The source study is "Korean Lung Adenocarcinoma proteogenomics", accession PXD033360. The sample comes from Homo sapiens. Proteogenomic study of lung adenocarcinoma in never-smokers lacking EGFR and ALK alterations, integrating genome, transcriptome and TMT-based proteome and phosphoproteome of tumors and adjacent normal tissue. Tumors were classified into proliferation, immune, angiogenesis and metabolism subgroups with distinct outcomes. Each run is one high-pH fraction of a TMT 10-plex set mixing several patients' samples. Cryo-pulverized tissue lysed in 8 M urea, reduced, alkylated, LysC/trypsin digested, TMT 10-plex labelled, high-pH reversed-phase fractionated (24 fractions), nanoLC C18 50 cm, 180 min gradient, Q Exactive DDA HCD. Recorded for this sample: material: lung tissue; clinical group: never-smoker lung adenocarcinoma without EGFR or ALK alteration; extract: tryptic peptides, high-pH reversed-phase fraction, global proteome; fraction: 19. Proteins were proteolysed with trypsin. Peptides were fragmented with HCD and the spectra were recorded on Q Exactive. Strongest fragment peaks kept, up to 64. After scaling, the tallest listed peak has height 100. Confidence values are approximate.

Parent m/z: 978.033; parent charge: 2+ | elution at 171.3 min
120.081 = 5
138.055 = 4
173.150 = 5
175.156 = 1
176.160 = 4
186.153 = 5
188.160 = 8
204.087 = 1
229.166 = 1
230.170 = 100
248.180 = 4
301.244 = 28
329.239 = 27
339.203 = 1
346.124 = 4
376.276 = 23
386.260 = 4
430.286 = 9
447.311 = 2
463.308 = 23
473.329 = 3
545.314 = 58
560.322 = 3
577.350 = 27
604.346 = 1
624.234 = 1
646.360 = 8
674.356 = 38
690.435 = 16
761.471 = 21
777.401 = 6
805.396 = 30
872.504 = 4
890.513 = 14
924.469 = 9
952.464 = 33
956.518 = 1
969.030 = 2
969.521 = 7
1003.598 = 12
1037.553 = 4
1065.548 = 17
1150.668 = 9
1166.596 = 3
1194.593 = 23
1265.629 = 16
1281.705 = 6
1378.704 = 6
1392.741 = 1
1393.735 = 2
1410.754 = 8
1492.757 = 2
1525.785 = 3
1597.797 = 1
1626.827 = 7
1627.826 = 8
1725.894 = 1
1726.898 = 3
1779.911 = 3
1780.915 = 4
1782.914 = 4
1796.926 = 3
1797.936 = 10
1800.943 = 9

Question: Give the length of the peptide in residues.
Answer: It has 13 residues.

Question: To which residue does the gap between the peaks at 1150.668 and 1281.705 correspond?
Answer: gap=131.037; residue=methionine (M); residue mass=131.040

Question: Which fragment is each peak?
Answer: 120.081 is immonium F | 230.170 is intact tag | 301.244 is a1 | 329.239 is b1 | 346.124 is internal-TDE | 376.276 is y1 | 430.286 is b2 | 463.308 is y2 | 545.314 is b3 | 560.322 is y3-NH3 | 577.350 is y3 | 646.360 is a4 | 674.356 is b4 | 690.435 is y4 | 761.471 is y5 | 777.401 is a5 | 805.396 is b5 | 872.504 is y6-H2O | 890.513 is y6 | 924.469 is a6 | 952.464 is b6 | 969.030 is precursor-H2O++ | 969.521 is precursor-NH3++ | 1003.598 is y7 | 1037.553 is a7 | 1065.548 is b7 | 1150.668 is y8 | 1166.596 is a8 | 1194.593 is b8 | 1265.629 is b9 | 1281.705 is y9 | 1378.704 is b10 | 1392.741 is y10-H2O | 1393.735 is y10-NH3 | 1410.754 is y10 | 1492.757 is b11 | 1525.785 is y11 | 1626.827 is y12 | 1627.826 is y12 M+1

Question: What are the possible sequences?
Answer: (tmt)-VTDEMFLEALNSK(tmt)
Estimated probability: 0.99

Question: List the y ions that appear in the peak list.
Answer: y1, y2, y3, y4, y5, y6, y7, y8, y9, y10, y11 and y12.